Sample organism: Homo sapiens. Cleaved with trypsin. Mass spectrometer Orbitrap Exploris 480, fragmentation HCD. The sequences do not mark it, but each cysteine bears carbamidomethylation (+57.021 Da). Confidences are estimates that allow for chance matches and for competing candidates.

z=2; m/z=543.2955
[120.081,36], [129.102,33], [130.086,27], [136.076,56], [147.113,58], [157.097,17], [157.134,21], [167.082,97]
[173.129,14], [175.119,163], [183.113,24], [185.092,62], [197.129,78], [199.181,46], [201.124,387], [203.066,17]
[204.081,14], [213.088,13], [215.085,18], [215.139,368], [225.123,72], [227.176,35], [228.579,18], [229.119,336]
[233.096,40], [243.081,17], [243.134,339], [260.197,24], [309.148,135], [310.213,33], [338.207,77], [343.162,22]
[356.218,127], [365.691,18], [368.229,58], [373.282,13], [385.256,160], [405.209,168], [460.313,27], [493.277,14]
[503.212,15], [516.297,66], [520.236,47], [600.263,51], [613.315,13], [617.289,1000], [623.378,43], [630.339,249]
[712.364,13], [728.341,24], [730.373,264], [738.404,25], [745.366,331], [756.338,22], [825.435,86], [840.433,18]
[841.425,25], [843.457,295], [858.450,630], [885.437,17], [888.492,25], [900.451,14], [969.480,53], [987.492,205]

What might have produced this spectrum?
ELLLPDTER - 99%

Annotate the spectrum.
[(617.289, "y5"), (215.139, "a2"), (243.134, "b2"), (843.457, "y7"), (730.373, "y6"), (405.209, "y3"), (175.119, "y1"), (309.148, "y5++"), (356.218, "b3"), (338.207, "b3-H2O"), (225.123, "b2-H2O"), (185.092, "int PD-CO"), (600.263, "y5-NH3"), (520.236, "y4"), (199.181, "int LL-CO"), (227.176, "int LL"), (365.691, "y6++"), (503.212, "y4-NH3"), (213.088, "int PD"), (712.364, "y6-H2O")]
Probably mixed in: VELDNMPLR [z=2] - b2 229.119, y3 385.256, y4 516.297, y5 630.339, y6 745.366, y7 858.450, y8 987.492